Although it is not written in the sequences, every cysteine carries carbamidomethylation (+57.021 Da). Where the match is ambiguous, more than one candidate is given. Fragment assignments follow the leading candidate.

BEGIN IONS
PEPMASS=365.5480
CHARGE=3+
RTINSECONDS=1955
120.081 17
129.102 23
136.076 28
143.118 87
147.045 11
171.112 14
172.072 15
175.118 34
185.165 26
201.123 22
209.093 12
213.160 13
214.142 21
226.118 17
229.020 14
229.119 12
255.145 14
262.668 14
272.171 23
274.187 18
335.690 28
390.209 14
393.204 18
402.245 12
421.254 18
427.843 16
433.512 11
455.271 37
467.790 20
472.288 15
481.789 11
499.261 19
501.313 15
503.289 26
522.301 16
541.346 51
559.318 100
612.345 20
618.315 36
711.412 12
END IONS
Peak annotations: 499.261: y4+, 612.345: y5+ +L, 711.412: y6+ +V, 172.072: b2+ +GN, 129.102: y1-H2O+
Putative peptide: GNVLVLSQHK, 0.90
Molecular formula: C48H83N15O14
Calculated mass: 1093.6244 Da
Precursor mass error: -2.0 ppm
Backbone bonds with an ion: 4 of 9
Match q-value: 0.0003
Source protein: Pumilio homolog 1 (PUM1, Q14671)
Taxon: Homo sapiens
Measured neutral mass: 1093.622 Da
Order taken from the database: G1-N2, V3-L4, S7-K10

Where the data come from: Sample origin: Homo sapiens. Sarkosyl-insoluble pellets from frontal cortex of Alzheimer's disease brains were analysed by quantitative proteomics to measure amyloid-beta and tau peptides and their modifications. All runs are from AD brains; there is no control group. Sample details: material: frontal cortex; clinical group: Alzheimer's disease. Protein digestion was performed with trypsin. Run on Orbitrap Eclipse, fragmented with HCD.